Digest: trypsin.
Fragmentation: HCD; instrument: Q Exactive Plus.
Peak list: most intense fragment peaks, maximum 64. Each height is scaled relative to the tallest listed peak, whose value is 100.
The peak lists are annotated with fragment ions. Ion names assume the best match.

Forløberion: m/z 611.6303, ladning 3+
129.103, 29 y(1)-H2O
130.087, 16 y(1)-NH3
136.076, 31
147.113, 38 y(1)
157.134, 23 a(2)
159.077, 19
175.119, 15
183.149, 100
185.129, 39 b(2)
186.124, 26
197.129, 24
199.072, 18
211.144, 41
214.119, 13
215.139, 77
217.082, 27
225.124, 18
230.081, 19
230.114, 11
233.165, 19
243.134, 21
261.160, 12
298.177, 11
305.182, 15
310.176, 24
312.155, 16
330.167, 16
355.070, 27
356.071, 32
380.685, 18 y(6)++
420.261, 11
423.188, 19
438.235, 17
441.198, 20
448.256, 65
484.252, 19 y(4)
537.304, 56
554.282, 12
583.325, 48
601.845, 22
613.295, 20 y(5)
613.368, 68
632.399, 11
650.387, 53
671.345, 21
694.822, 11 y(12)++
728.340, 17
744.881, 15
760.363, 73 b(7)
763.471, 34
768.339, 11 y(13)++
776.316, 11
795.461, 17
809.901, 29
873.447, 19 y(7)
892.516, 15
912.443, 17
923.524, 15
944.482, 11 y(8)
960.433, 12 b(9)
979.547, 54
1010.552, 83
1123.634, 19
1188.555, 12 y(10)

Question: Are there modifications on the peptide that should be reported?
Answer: Affirmative: oxidation on M4.

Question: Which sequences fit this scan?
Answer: IALM[Oxidation]AEDEAIFEEAHK (high, 99%)

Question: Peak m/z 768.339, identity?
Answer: The peak at m/z 768.339 comes from y(13)++, that is, the last 13 residues (MAEDEAIFEEAHK), charge 2+.

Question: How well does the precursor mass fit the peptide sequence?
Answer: The mass error is +1.6 ppm, as the calculated m/z is 611.6293.